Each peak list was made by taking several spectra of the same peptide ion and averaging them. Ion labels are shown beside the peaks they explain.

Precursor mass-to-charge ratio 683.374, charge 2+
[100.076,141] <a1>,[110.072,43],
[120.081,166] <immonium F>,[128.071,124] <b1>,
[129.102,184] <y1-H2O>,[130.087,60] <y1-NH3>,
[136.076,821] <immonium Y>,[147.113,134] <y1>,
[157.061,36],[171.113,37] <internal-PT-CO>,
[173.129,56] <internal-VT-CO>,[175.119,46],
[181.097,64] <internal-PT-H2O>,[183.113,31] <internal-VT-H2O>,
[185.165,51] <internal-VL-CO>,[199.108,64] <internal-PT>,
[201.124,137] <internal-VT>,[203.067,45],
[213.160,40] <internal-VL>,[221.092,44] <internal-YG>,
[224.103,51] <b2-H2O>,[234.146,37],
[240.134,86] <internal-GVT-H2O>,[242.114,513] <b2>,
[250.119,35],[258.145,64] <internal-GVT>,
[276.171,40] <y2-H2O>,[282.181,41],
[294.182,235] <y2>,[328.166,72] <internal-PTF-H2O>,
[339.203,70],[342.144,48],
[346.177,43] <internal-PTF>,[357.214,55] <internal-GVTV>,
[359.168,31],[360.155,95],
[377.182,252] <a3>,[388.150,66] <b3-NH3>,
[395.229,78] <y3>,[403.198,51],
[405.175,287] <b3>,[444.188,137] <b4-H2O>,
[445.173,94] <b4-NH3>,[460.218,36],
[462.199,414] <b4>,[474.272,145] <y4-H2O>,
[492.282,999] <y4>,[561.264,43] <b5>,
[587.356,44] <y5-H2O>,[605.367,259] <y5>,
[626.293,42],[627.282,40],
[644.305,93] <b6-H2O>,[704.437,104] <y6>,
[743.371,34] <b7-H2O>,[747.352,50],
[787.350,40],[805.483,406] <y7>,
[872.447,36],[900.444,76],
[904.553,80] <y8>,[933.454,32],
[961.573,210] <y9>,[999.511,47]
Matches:
* (fo)-VNYGVTVLPTFK (0.99)
PTMs: formylation on the N-terminus; Calculated mass: 1364.7340 Da; Bond coverage: 11 of 11; From protein: Maltose/maltodextrin-binding periplasmic protein (malE, P0AEX9); Residues: 266-277; Taxon: Escherichia coli; Stretches of unproven order: none

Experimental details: The sample was sourced from Escherichia coli. MS/MS fragmentation: HCD.